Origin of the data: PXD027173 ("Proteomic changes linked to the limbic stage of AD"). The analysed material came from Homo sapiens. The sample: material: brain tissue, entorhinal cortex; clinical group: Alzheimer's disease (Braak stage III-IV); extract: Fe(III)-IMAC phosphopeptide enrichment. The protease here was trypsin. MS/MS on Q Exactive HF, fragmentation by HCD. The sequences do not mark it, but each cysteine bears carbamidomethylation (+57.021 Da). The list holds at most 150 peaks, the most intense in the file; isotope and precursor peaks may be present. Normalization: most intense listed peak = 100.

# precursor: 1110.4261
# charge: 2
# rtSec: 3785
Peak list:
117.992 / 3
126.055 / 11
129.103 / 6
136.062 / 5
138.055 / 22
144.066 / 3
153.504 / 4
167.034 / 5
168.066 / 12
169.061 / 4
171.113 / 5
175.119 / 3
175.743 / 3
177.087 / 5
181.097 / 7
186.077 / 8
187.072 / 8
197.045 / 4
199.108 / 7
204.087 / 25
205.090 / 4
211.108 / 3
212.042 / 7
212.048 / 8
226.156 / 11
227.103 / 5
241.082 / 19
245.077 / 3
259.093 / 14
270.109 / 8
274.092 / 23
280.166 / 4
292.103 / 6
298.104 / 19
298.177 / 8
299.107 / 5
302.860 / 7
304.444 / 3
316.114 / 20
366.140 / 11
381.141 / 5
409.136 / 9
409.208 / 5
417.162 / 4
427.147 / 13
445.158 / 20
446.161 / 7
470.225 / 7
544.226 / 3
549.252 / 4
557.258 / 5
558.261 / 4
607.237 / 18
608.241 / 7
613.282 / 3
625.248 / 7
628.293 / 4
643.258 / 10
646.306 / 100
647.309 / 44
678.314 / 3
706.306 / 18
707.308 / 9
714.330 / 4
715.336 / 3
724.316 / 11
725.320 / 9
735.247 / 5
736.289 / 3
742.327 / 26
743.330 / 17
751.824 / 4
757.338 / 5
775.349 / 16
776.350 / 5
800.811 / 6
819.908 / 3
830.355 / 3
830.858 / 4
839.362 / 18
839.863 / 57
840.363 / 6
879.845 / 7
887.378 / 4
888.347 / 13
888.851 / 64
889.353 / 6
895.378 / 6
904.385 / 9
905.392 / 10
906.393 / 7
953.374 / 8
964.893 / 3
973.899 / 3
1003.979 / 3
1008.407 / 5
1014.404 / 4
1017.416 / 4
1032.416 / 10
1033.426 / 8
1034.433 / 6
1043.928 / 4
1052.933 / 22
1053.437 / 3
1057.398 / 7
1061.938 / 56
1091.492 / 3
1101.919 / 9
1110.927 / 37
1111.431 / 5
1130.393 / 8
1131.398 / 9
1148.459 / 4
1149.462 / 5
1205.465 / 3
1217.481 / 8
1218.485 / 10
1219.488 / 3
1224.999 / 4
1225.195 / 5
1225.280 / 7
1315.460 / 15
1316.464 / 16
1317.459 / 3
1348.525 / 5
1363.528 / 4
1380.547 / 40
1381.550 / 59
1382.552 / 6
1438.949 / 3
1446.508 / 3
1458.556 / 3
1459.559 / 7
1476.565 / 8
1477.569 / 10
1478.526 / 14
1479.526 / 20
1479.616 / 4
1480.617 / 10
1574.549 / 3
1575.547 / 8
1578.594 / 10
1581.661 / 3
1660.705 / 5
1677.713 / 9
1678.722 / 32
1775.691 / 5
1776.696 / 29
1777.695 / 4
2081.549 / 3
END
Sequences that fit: {"EGEEPTVYS(+79.97)DEEEPKDESA": "confident, 99%"}
Mods: phosphorylation on S9; Chemical formula: C88H131N20O45P; Intensity explained: 45%; Cleavages seen: 12 of 18; Source protein: Membrane-associated progesterone receptor component 1 (PGRMC1, O00264); Residues: 173-191; Organism: Homo sapiens
Fragment ions:
b2-H2O	169.061
y2	177.087
b2	187.072
int. PTV-H2O	280.166
b3-H2O	298.104
int. PTV	298.177
b3-H2O isotope	299.107
b3	316.114
a4	417.162
b4-H2O	427.147
b4	445.158
b4 isotope	446.161
int. EPKD	470.225
y5	549.252
int. PKDES	557.258
int. PKDES isotope	558.261
b6-H2O	625.248
y6-H2O	628.293
b6	643.258
y6	646.306
y6 isotope	647.309
a7	714.330
a7 isotope	715.336
b7-H2O	724.316
b7-H2O isotope	725.320
b7	742.327
b7 isotope	743.330
y7-H2O	757.338
y7	775.349
y7 isotope	776.350
y15-H3PO4++	839.362
y15-NH3++	879.845
b8-H2O	887.378
y15++	888.347
y8	904.385
b8	905.392
b8 isotope	906.393
precursor-NH3++	1101.919
y10	1148.459
y10 isotope	1149.462
y11-H3PO4	1217.481
b11-H3PO4	1218.485
b11-H3PO4 isotope	1219.488
y11	1315.460
b11	1316.464
b11 isotope	1317.459
y12-H3PO4	1380.547
y12-H3PO4 isotope	1381.550
y12-H3PO4 2nd isotope	1382.552
b13-H3PO4	1476.565
b13-H3PO4 isotope	1477.569
y12	1478.526
y12 isotope	1479.526
y13-H3PO4	1479.616
b13	1574.549
y15-H3PO4	1677.713
y15	1775.691